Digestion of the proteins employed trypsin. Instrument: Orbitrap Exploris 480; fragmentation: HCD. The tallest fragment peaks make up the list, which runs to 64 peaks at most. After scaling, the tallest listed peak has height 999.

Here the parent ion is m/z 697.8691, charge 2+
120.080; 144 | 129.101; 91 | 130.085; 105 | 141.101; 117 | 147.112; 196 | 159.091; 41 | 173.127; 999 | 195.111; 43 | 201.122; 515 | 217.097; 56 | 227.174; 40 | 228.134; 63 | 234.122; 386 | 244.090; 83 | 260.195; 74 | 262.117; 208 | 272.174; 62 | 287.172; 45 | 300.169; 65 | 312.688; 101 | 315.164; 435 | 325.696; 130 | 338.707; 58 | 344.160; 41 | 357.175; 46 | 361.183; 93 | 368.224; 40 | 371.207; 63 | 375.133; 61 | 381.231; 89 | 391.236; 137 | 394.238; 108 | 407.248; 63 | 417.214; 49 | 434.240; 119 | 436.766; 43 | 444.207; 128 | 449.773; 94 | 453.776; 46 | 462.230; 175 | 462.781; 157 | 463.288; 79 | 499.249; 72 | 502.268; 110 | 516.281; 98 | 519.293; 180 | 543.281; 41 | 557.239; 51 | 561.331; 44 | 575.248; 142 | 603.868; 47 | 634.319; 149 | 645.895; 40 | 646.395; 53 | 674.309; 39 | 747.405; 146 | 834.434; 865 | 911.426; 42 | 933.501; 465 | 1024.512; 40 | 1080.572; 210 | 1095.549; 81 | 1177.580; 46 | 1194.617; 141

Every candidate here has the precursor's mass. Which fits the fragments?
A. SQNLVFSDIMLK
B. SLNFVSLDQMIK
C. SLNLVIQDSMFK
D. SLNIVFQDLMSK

Best fit: B
Matched b and y fragment ions: 3 for A, 13 for B, 5 for C and 6 for D.

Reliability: very strong
Peaks accounted for:
* 147.112 = y(1)
* 260.195 = y(2)
* 391.236 = y(3)
* 519.293 = y(4)
* 634.319 = y(5)
* 747.405 = y(6)
* 834.434 = y(7)
* 933.501 = y(8)
* 1080.572 = y(9)
* 1194.617 = y(10)
* 201.122 = b(2)
* 315.164 = b(3)
* 462.230 = b(4)
* 129.101 = y(1)-H2O
* 130.085 = y(1)-NH3
* 502.268 = y(4)-NH3
* 1177.580 = y(10)-NH3
* 173.127 = a(2)
* 287.172 = a(3)
* 434.240 = a(4)
* 228.134 = int. LN
* 234.122 = int. NF-CO
* 244.090 = int. DQ
* 262.117 = int. NF
* 357.175 = int. LDQ
* 361.183 = int. NFV
* 375.133 = int. DQM
* 444.207 = int. SLDQ
* 120.080 = immonium F